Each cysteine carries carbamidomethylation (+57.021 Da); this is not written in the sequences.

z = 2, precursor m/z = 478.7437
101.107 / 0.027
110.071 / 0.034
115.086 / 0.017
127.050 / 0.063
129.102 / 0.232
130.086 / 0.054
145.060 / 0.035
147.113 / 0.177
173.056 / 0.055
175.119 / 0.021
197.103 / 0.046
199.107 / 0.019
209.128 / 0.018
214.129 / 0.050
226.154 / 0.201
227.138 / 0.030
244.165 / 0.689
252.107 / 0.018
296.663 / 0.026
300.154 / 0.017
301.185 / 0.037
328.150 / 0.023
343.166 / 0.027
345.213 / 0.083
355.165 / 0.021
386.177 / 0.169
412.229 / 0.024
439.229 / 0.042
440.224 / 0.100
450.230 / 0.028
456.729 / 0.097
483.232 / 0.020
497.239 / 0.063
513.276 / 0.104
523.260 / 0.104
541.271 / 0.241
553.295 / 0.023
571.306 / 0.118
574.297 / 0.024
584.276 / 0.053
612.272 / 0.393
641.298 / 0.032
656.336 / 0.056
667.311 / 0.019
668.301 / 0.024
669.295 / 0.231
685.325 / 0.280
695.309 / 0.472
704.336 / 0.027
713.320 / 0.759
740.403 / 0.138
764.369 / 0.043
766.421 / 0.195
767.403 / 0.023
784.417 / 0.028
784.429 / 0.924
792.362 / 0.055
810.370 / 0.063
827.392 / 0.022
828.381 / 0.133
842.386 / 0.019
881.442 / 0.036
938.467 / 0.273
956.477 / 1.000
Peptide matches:
#1 GDGRPETPK (prob. 99%)
PTMs: none
Monoisotopic mass: 955.4723 Da
Precursor mass error: +0.6 ppm
Measured neutral mass: 955.473 Da
Stretches of unproven order: G3-R4
Fragment annotation:
101.107 / 0.027 immonium K
110.071 / 0.034 n/a
115.086 / 0.017 n/a
127.050 / 0.063 n/a
129.102 / 0.232 y1-H2O
130.086 / 0.054 y1-NH3
145.060 / 0.035 a2
147.113 / 0.177 y1
173.056 / 0.055 b2
175.119 / 0.021 n/a
197.103 / 0.046 n/a
199.107 / 0.019 int(TP)
209.128 / 0.018 n/a
214.129 / 0.050 int(GR)
226.154 / 0.201 y2-H2O
227.138 / 0.030 y2-NH3
244.165 / 0.689 y2
252.107 / 0.018 n/a
296.663 / 0.026 n/a
300.154 / 0.017 n/a
301.185 / 0.037 n/a
328.150 / 0.023 int(PET)
343.166 / 0.027 n/a
345.213 / 0.083 y3
355.165 / 0.021 n/a
386.177 / 0.169 b4
412.229 / 0.024 n/a
439.229 / 0.042 n/a
440.224 / 0.100 int(GRPE)
450.230 / 0.028 y8++
456.729 / 0.097 n/a
483.232 / 0.020 b5
497.239 / 0.063 n/a
513.276 / 0.104 n/a
523.260 / 0.104 n/a
541.271 / 0.241 n/a
553.295 / 0.023 y5-H2O
571.306 / 0.118 y5
574.297 / 0.024 n/a
584.276 / 0.053 a6
612.272 / 0.393 b6
641.298 / 0.032 n/a
656.336 / 0.056 n/a
667.311 / 0.019 n/a
668.301 / 0.024 n/a
669.295 / 0.231 n/a
685.325 / 0.280 a7
695.309 / 0.472 b7-H2O
704.336 / 0.027 n/a
713.320 / 0.759 b7
740.403 / 0.138 n/a
764.369 / 0.043 n/a
766.421 / 0.195 y7-H2O
767.403 / 0.023 y7-NH3
784.417 / 0.028 n/a
784.429 / 0.924 y7
792.362 / 0.055 b8-H2O
810.370 / 0.063 b8
827.392 / 0.022 n/a
828.381 / 0.133 n/a
842.386 / 0.019 n/a
881.442 / 0.036 y8-H2O
938.467 / 0.273 n/a
956.477 / 1.000 parent

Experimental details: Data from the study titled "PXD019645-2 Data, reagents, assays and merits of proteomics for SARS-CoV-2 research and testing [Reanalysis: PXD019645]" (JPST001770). Digestion protease: trypsin. Source instrument: Orbitrap Fusion Lumos.